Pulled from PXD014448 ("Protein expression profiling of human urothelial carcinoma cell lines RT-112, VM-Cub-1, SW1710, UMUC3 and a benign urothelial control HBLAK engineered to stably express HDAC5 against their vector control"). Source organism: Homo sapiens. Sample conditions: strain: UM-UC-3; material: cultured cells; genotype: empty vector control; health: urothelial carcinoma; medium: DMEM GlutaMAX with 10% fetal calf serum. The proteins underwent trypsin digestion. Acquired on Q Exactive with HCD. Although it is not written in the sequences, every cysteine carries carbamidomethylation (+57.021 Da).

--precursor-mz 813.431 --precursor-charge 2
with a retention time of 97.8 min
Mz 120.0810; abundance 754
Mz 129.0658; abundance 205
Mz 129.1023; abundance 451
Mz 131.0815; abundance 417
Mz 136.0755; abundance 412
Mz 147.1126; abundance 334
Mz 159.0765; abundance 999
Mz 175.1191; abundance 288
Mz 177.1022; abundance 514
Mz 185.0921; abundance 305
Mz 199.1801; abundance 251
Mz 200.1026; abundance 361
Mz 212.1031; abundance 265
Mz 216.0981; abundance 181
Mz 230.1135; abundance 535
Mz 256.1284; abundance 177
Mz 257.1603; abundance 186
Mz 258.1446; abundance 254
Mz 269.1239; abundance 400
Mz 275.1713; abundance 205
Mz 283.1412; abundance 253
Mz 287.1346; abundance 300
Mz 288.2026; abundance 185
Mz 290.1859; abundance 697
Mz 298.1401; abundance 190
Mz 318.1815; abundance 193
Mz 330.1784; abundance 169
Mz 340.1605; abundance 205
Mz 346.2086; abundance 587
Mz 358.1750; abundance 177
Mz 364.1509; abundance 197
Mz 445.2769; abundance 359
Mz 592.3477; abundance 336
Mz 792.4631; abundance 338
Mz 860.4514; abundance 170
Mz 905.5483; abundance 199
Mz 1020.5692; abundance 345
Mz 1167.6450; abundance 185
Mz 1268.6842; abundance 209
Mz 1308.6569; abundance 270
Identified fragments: y1 +K 147.1126; y2 +Q 275.1713; y3 +A 346.2086; y4 +V 445.2769; y5 +F 592.3477; y7 +SL 792.4631; y8 +L 905.5483; y9 +D 1020.5692; y10 +F 1167.6450; y11 +T 1268.6842; b2 +SA 159.0765; b3 +A 230.1135; b4 +G 287.1346; b5 +A 358.1750; y1-H2O 129.1023; y2-H2O 257.1603; y2-NH3 258.1446; b3-H2O 212.1031; b4-H2O 269.1239; b5-H2O 340.1605; a2 131.0815; a5 330.1784; int(AG) 129.0658; int(AQ) 200.1026; int(FVA) 318.1815; int(TFD) 364.1509; immonium F 120.0810
Potential peptides:
1. SAAGATFDLSLFVAQK 99%
Elemental formula: C74H116N18O23 | Intensity explained: 70% | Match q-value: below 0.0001 | Observed mass: 1624.847 Da